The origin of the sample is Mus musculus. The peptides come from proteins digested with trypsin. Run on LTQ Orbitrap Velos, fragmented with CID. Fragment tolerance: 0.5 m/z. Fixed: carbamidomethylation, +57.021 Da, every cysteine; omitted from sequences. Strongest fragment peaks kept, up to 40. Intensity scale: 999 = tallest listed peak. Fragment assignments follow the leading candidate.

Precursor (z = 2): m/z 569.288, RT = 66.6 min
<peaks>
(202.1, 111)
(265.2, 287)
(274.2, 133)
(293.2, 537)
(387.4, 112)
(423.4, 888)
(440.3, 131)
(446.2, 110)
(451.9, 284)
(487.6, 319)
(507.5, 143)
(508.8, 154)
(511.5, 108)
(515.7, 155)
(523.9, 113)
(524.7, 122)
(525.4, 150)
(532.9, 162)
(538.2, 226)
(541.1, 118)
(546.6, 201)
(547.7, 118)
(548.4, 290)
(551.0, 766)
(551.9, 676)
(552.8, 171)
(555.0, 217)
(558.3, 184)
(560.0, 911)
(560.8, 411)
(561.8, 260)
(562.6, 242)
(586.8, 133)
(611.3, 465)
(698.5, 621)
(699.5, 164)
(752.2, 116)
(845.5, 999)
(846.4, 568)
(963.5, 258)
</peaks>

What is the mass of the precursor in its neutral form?
In daltons, 1136.561, from (m/z − 1.00728) × 2.

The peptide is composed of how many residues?
Peptide length = 9 residues.

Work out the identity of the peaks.
274.2 y2 +VR, 387.4 y3 +I, 611.3 y5 +SH, 698.5 y6 +S, 845.5 y7 +F, 423.4 y7++, 487.6 y8++ +E, 293.2 b2 +YE, 440.3 b3 +F, 963.5 b8, 265.2 a2, 560.0 p-H2O++, 699.5 y6 13C, 846.4 y7 13C

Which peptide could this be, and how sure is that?
YEFSSHIVR
Match confidence: secure, 99%

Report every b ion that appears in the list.
b2, b3 and b8.

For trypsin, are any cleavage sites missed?
None present.

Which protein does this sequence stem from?
Zinc finger protein Helios (Ikzf2, P81183), residues 512 to 520; the same sequence is also encoded elsewhere (other genes: 1).